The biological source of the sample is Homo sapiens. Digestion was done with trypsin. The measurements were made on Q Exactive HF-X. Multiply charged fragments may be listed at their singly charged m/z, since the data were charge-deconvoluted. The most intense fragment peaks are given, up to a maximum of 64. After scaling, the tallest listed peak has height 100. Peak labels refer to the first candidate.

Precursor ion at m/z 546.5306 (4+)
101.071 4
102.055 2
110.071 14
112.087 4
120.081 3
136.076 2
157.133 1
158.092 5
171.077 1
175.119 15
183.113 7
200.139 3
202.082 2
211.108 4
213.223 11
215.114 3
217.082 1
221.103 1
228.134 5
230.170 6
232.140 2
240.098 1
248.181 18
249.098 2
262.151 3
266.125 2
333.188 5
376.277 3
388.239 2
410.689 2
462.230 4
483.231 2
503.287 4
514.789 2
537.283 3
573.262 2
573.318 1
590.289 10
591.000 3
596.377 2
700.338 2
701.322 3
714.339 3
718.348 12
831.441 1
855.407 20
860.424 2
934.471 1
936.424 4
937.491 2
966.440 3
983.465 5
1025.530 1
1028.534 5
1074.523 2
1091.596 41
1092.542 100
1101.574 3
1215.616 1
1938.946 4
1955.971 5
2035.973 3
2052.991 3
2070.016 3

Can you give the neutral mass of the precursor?
Multiplying (m/z − 1.00728) by 4 gives a neutral mass of 2182.093 Da.

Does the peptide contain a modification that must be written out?
Yes (a TMT 6/10/11-plex tag on the N-terminus).

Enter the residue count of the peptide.
It has 17 residues.

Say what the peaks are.
y1 = 175.12; y2 = 232.14; y3 = 333.19; y4 = 462.23; y5 = 590.29; y6 = 718.35; y7 = 855.41; y8 = 983.47; y1-NH3 = 158.09; y2-NH3 = 215.11; y5-NH3 = 573.26; y6-H2O = 700.34; y6-NH3 = 701.32; y8-NH3 = 966.44; y8-H2O++ = 483.23; immonium Q = 101.07; immonium E = 102.06; immonium H = 110.07; immonium R-NH3 = 112.09; tag ion = 230.17

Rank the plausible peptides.
[TMT6plex]-LNSEQSQALQHQQETGR (prob. 0.99)

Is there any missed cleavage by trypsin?
No missed cleavages.